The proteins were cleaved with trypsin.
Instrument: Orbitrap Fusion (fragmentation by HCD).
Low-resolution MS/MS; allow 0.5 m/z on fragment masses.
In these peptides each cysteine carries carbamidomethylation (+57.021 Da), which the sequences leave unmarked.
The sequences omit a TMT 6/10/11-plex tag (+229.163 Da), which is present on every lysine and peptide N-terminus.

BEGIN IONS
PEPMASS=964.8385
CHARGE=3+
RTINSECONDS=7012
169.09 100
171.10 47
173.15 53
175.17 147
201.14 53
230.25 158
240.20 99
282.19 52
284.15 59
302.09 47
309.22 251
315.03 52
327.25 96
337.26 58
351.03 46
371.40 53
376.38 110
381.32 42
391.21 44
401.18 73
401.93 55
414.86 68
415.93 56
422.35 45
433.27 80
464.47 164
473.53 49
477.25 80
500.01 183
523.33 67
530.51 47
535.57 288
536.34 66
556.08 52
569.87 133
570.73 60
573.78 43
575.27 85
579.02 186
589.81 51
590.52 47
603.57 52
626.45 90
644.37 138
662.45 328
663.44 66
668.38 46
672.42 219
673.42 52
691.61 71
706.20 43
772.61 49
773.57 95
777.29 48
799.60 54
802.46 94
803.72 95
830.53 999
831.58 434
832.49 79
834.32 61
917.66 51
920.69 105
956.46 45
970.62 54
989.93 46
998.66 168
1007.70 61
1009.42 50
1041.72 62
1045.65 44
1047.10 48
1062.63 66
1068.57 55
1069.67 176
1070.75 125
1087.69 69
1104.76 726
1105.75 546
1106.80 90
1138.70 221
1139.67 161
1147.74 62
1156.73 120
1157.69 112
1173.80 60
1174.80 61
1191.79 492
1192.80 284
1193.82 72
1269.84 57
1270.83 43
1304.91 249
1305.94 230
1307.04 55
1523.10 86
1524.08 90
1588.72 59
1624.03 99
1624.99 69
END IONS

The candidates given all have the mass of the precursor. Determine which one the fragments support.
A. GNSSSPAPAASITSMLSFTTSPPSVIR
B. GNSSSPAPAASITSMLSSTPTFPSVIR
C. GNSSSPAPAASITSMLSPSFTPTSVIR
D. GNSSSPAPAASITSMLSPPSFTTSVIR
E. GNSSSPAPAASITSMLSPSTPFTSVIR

Select C (GNSSSPAPAASITSMLSPSFTPTSVIR).

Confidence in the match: 99%
Peak identities: b7 830.53 | y10 1104.76 | y10 M+1 1105.75 | y11 1191.79 | b7 M+1 831.58 | b5 662.45 | b10(2+) 535.57 | y11 M+1 1192.80 | y12 1304.91 | y12 M+1 1305.94 | b11-H2O 1138.70 | y6 672.42 | b11(2+) 579.02 | b9(2+) 500.01 | b10 1069.67 | b9 998.66 | b8(2+) 464.47 | y1 175.17 | b5-H2O 644.37 | b10 M+1 1070.75 | b11 1156.73 | y8 920.69 | y15 1624.03 | y15-H2O(2+) 803.72 | y7 773.57 | y10-NH3 1087.69 | y15 M+1 1624.99 | b5 M+1 663.44 | a10 1041.72 | y11-NH3 1174.80 | y9 1007.70 | y11-H2O 1173.80 | b12 1269.84 | a9 970.62 | y6 M+1 673.42 | b12 M+1 1270.83